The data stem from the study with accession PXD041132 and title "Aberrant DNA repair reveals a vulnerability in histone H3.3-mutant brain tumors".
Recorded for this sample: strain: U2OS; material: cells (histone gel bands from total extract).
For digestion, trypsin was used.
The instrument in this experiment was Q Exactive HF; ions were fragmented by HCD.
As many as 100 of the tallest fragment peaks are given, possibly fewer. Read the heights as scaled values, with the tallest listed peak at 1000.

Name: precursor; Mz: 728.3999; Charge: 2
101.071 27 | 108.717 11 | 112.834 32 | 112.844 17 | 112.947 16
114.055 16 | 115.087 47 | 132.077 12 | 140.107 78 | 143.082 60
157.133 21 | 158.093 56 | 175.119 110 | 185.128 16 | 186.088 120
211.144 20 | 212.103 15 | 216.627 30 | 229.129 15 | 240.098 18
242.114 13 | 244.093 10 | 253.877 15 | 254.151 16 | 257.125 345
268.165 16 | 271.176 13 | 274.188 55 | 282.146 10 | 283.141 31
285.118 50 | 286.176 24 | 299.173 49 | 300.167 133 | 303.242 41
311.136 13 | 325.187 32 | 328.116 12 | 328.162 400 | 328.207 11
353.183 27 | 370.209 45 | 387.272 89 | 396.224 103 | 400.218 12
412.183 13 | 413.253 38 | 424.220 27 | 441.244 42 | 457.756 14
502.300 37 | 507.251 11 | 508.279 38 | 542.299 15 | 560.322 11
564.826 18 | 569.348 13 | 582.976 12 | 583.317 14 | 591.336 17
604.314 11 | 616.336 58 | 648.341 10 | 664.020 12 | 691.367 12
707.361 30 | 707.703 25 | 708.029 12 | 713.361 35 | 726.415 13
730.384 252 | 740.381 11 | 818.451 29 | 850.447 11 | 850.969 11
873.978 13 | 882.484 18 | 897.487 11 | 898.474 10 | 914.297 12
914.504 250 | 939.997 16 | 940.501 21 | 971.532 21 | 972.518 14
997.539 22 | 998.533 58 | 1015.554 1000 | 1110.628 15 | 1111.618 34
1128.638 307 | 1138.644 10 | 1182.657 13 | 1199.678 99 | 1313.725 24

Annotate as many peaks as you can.
175.119	y1 +R
274.188	y2 +V
387.272	y3 +L
502.300	y4 +D
616.336	y5 +N
730.384	y6 +N
914.504	y7 +K(prop)
457.756	y7^2
1015.554	y8 +T
508.279	y8^2
1128.638	y9 +I
564.826	y9^2
1199.678	y10 +A
1313.725	y11 +N
143.082	b2 +AA
257.125	b3 +N
328.162	b4 +A
441.244	b5 +I
542.299	b6 +T
726.415	b7 +K(prop)
158.093	y1-NH3
713.361	y6-NH3
897.487	y7-NH3
997.539	y8-H2O
998.533	y8-NH3
1110.628	y9-H2O
1111.618	y9-NH3
1182.657	y10-NH3
591.336	y10-H2O^2
240.098	b3-NH3
311.136	b4-NH3
424.220	b5-NH3
115.087	a2
229.129	a3
300.167	a4
413.253	a5
157.133	AI-CO internal
185.128	AI internal
186.088	AN internal
268.165	TK(prop)-H2O internal
271.176	K(prop)N-CO internal
286.176	TK(prop) internal
299.173	K(prop)N internal
370.209	ANAI internal
400.218	TK(prop)N internal

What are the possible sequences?
AANAITK(prop)NNDLVR 0.90

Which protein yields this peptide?
Tropomodulin-3 (TMOD3, Q9NYL9), residues 331 to 343.

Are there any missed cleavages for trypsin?
It has none.

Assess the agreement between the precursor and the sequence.
Calculated m/z 728.3993 implies an error of +0.8 ppm.